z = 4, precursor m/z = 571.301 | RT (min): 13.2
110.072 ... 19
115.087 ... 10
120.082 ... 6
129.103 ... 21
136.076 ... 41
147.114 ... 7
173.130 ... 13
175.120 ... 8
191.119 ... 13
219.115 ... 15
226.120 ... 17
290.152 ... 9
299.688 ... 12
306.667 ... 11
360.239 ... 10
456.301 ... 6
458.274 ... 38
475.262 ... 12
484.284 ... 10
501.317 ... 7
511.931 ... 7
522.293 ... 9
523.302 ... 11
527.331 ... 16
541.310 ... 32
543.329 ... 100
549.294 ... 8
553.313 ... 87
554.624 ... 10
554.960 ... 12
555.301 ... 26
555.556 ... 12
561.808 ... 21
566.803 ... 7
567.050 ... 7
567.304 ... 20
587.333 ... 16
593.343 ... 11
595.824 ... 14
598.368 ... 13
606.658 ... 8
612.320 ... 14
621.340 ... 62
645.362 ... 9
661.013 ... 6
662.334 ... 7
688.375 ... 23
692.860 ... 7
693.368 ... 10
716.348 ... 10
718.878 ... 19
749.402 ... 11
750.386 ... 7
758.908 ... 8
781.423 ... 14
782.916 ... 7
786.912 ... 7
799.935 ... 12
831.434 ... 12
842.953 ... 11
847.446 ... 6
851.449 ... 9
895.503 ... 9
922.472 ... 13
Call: RSTIYPQM[Oxidation]VGHTIAVHDGRK, probability 0.90
Mods: oxidation on M8
Elemental formula: C98H160N32O29S
Share of listed intensity explained: 41%
Bond coverage: 12 of 19
Order not fixed by the main ion series: R1-I4, H11-T12, I13-V15, G18-R19
Peaks accounted for:
110.072 → H immonium
129.103 → y1-H2O
136.076 → Y immonium
147.114 → y1
306.667 → y5(2+)
360.239 → y3
458.274 → b4
475.262 → y4
554.624 → y15(3+)
554.960 → y15(3+) iso1
555.301 → prec-CH4SO(4+)
555.556 → prec-CH4SO(4+) iso1
566.803 → prec-H2O(4+)
567.050 → prec-NH3(4+)
567.304 → y10(2+)
593.343 → a5
595.824 → y11(2+)
612.320 → y5
621.340 → b5
645.362 → y12(2+)
693.368 → y6-H2O
718.878 → y13(2+)
782.916 → y14(2+)
831.434 → y15(2+)
895.503 → y8

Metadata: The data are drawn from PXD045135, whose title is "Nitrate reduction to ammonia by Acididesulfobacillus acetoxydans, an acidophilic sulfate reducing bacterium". Species of origin: Acididesulfobacillus acetoxydans. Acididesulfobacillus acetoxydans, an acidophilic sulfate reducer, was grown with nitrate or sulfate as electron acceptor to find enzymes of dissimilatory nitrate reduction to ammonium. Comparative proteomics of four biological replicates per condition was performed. The sample: strain: DSM 29876; material: cells; medium: anoxic basal medium with glycerol and yeast extract; time: mid-exponential phase; treatment: sulfate as electron acceptor (20 mM sulfate). The peptides result from digestion with trypsin. The measurements used Orbitrap Exploris 480 as the mass spectrometer and HCD for fragmentation.